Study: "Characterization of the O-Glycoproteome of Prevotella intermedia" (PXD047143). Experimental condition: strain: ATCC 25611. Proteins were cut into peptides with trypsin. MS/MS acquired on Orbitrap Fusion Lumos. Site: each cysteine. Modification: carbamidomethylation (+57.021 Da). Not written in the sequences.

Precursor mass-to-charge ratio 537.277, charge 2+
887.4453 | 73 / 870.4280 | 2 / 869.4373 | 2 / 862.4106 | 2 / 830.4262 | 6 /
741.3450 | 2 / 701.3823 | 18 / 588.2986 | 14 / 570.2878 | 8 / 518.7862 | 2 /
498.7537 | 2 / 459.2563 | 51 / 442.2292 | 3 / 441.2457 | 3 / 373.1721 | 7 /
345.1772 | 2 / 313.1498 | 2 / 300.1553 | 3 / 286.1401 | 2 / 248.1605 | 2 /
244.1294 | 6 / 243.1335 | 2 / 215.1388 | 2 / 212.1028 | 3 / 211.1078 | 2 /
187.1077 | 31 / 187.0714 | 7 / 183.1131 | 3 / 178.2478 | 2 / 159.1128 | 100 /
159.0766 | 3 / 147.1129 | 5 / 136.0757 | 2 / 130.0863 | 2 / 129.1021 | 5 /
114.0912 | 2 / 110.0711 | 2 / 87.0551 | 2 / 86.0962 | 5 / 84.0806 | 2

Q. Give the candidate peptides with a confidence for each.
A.
1) SVGEIEPNTK, 99%

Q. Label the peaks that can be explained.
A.
147.1129	y(1)
248.1605	y(2)
459.2563	y(4)
588.2986	y(5)
701.3823	y(6)
830.4262	y(7)
887.4453	y(8)
187.1077	b(2)
244.1294	b(3)
373.1721	b(4)
129.1021	y(1)-H2O
130.0863	y(1)-NH3
345.1772	y(3)-NH3
441.2457	y(4)-H2O
442.2292	y(4)-NH3
570.2878	y(5)-H2O
286.1401	y(5)-NH3 2+
869.4373	y(8)-H2O
870.4280	y(8)-NH3
159.1128	a(2)
159.0766	internal GE-CO
187.0714	internal GE
212.1028	internal PN
215.1388	internal EI-CO
243.1335	internal EI
300.1553	internal GEI
313.1498	internal PNT
84.0806	Imm-K-NH3
86.0962	Imm-L/I
87.0551	Imm-N